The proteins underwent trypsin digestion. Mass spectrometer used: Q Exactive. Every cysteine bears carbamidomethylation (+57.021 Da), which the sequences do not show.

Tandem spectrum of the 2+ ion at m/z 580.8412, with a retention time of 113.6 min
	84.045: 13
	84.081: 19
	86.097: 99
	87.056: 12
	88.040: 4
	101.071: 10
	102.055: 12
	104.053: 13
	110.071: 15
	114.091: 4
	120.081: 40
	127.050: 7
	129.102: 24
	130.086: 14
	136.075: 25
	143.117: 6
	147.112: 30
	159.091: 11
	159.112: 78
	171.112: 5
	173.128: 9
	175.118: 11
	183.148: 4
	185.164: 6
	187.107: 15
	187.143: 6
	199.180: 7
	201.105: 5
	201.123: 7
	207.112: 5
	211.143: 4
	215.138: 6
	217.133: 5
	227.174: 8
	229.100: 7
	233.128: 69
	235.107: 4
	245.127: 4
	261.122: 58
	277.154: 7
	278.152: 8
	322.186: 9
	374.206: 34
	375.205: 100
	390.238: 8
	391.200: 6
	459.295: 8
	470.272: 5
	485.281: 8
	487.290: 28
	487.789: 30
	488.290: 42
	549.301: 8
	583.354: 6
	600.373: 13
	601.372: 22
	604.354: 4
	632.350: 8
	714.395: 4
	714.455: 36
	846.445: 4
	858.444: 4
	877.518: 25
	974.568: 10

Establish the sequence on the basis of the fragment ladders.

Precursor m/z 580.8412 at 2+ works out to 1159.668 Da neutral mass.

y ions: C-terminus first, starting mass water plus a proton (19.018):
y1 147.112: +128.094 = K
y2 278.152: +131.040 = M
y3 375.205: +97.053 = P
y4 488.290: +113.085 = L/I
y5 601.372: +113.082 = L/I
y6 714.455: +113.083 = L/I
y7 877.518: +163.063 = Y
y8 974.568: +97.050 = P
What is left from the last y ion to MH+: 186.11 = tentatively S + V, order unknown

The steps fix [gap 186.11]PYLLLPMK, where a mass stands for residues that they leave open. Any L could be I.

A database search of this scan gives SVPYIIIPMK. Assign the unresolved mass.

SV weighs 186.100, for the gap of 186.11.
The whole peptide comes to 1159.668 Da, against 1159.668 measured.

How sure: 99%
Marked peaks:
84.081,K-NH3 immonium
86.097,L/I immonium
104.053,M immonium
129.102,y1-H2O
130.086,y1-NH3
136.075,Y immonium
147.112,y1
159.112,a2
183.148,internal IP-CO
187.107,b2
199.180,internal II-CO
201.105,internal PM-CO
211.143,internal IP
227.174,internal II
229.100,internal PM
261.122,y2-NH3
277.154,internal YI
278.152,y2
374.206,internal PYI
375.205,y3
390.238,internal YII
487.290,internal PYII
487.789,y8++
488.290,y4
600.373,internal PYIII
601.372,y5
714.455,y6
877.518,y7
974.568,y8